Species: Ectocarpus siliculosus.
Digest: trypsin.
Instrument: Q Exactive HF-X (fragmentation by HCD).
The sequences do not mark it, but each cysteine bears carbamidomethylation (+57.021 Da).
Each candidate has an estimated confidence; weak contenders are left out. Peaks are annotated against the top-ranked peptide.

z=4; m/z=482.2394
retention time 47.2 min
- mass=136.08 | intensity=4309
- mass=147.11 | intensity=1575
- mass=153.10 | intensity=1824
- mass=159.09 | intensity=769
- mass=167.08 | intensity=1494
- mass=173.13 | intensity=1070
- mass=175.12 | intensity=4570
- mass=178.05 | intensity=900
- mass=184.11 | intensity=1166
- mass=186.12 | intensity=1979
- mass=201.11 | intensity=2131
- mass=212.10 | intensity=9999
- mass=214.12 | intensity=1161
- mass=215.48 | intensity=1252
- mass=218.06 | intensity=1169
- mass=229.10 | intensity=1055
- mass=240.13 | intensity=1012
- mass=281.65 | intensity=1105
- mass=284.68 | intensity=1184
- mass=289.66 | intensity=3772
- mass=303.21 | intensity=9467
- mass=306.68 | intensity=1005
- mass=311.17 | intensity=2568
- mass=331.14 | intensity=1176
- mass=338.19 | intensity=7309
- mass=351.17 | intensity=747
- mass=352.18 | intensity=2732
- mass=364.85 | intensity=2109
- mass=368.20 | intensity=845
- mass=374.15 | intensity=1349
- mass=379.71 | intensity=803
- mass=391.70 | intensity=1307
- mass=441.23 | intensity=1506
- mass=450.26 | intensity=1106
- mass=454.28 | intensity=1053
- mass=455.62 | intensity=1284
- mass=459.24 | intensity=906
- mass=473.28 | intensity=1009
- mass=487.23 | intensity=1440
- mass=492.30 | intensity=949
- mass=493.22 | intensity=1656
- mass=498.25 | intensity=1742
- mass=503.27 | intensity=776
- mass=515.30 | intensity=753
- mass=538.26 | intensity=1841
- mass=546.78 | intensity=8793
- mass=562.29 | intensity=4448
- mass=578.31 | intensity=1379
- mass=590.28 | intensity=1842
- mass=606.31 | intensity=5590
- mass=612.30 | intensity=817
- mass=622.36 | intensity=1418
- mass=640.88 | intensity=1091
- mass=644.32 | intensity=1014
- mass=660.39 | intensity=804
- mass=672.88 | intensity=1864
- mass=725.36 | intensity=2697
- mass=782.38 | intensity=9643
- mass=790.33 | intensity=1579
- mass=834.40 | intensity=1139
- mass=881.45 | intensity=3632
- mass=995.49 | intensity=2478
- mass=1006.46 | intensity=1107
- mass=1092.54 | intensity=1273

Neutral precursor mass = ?
1924.928 Da, where the mass equals 4 times (m/z − 1.00728).

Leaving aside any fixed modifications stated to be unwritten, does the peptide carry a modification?
No reportable modification.

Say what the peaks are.
| m/z | ion |
|---|---|
| 136.08 | immonium Y |
| 175.12 | y1 |
| 184.11 | int PN-28 |
| 186.12 | int KG |
| 201.11 | int PM-28 |
| 212.10 | int PN |
| 214.12 | int NV |
| 218.06 | int GC |
| 229.10 | int PM |
| 303.21 | y2 |
| 311.17 | int PNV |
| 331.14 | int GCL |
| 352.18 | b6(2+) |
| 364.85 | y10(3+) |
| 368.20 | int PNVG |
| 391.70 | y7(2+) |
| 441.23 | y8(2+) |
| 459.24 | int KGCL |
| 493.22 | b4 |
| 498.25 | y9(2+) |
| 538.26 | y10-17(2+) |
| 546.78 | y10(2+) |
| 562.29 | y5 |
| 578.31 | a5 |
| 606.31 | b5 |
| 612.30 | y11(2+) |
| 725.36 | y6 |
| 782.38 | y7 |
| 834.40 | b7 |
| 881.45 | y8 |
| 995.49 | y9 |
| 1092.54 | y10 |

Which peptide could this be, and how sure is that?
FKGCLPMPNVGYGSDKR (confidence 99%)

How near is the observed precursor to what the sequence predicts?
Calculated m/z 482.2395 implies an error of -0.1 ppm.

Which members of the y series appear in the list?
y1, y2, y5, y6, y7, y8, y9, y10 and y11.

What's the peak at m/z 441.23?
The peak at m/z 441.23 is assigned to y8(2+), which represents the last 8 residues (VGYGSDKR), charge 2+.